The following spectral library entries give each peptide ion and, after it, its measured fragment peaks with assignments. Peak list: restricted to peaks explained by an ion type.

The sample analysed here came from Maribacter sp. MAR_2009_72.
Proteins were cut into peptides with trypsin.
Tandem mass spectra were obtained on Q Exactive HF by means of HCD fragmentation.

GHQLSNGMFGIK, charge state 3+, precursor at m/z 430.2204
<pre>
104.053 | 23 M immonium,
110.071 | 8 H immonium,
120.081 | 60 F immonium,
129.102 | 100 y1-H2O,
130.086 | 34 y1-NH3,
143.118 | 15 internal GI-CO,
147.113 | 56 y1,
171.112 | 10 internal GI,
172.071 | 9 internal NG,
195.087 | 32 b2,
201.123 | 32 internal LS,
232.647 | 9 y4++,
259.104 | 7 internal SNG,
260.196 | 13 y2,
262.137 | 10 b5++,
305.137 | 8 b3-H2O,
317.219 | 46 y3,
323.146 | 40 b3,
436.231 | 21 b4,
464.286 | 83 y4,
505.250 | 11 b5-H2O,
595.325 | 11 y5,
652.347 | 21 y6,
694.323 | 13 b7,
766.387 | 10 y7
</pre>
Estimated confidence: 99%

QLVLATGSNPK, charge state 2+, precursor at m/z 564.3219
<pre>
84.081 | 38 K-NH3 immonium,
86.097 | 100 L/I immonium,
129.102 | 67 y1-H2O,
130.086 | 20 y1-NH3,
147.113 | 43 y1,
214.154 | 65 a2,
224.138 | 43 b2-H2O,
226.155 | 15 y2-H2O,
242.150 | 43 b2,
244.165 | 37 y2,
323.210 | 25 b3-H2O,
324.191 | 32 b3-NH3,
341.219 | 26 b3,
502.265 | 22 y5,
555.324 | 51 prec-H2O++,
555.812 | 15 prec-NH3++,
603.309 | 65 y6,
674.346 | 90 y7,
787.429 | 74 y8,
886.498 | 60 y9
</pre>
Estimated confidence: 90%

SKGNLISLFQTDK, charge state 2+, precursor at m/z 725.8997
<pre>
120.081 | 21 F immonium,
129.102 | 100 y1-H2O,
130.086 | 10 y1-NH3,
147.113 | 24 y1,
216.134 | 25 b2,
363.188 | 17 y3,
370.170 | 10 b4-NH3,
491.247 | 12 y4,
500.283 | 12 b5,
613.368 | 10 b6,
638.315 | 16 y5,
751.397 | 11 y6,
838.429 | 53 y7,
951.516 | 34 y8,
1064.595 | 14 y9,
1235.661 | 39 y11
</pre>
Estimated confidence: 99%

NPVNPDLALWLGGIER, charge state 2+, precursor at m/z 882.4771
<pre>
169.133 | 7 internal PV-CO,
184.108 | 7 a2,
195.076 | 9 b2-NH3,
197.129 | 8 internal PV,
212.103 | 27 b2,
293.161 | 24 b3-H2O,
294.144 | 34 b3-NH3,
311.172 | 62 b3,
408.187 | 23 b4-NH3,
425.214 | 20 b4,
531.288 | 29 y5,
644.373 | 13 y6,
830.453 | 21 y7,
943.537 | 19 y8,
1014.573 | 22 y9,
1127.658 | 21 y10,
1242.688 | 7 y11,
1339.738 | 100 y12,
1453.781 | 46 y13
</pre>
Estimated confidence: 99%